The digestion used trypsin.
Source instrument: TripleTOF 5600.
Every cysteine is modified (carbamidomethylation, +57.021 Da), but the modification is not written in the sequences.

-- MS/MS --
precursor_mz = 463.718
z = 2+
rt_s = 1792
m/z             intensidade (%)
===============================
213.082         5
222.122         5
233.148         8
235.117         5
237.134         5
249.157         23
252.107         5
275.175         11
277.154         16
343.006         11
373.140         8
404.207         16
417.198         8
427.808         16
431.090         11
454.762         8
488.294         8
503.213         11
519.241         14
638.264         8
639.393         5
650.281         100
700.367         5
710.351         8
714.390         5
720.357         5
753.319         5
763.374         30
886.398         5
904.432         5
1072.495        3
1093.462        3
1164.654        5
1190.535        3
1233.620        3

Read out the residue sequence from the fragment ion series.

Precursor m/z 463.718, charge 2+, neutral mass 925.421 Da.

From the C-terminus, the y series, with water plus one proton (19.018) as its origin:
y ion 275.175: +256.157 = a gap (could be K + Q, in either order)
y ion 404.207: +129.032 = E
y ion 519.241: +115.034 = D
y ion 650.281: +131.040 = M
y ion 763.374: +113.093 = L/I
MH+ minus the last y ion: 163.05 = Y

The steps fix YLMDE[256.157], where a mass stands for residues that they leave open. Leu and Ile weigh the same, so both are written L.

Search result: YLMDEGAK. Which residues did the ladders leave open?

256.157 = GAK (calculated 256.154)
The peptide's calculated mass is 925.422 Da.

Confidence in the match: 0.99
Fragment ions: 650.28 -> y6, 763.37 -> y7, 249.16 -> a2, 277.15 -> b2, 404.21 -> y4, 519.24 -> y5, 275.18 -> y3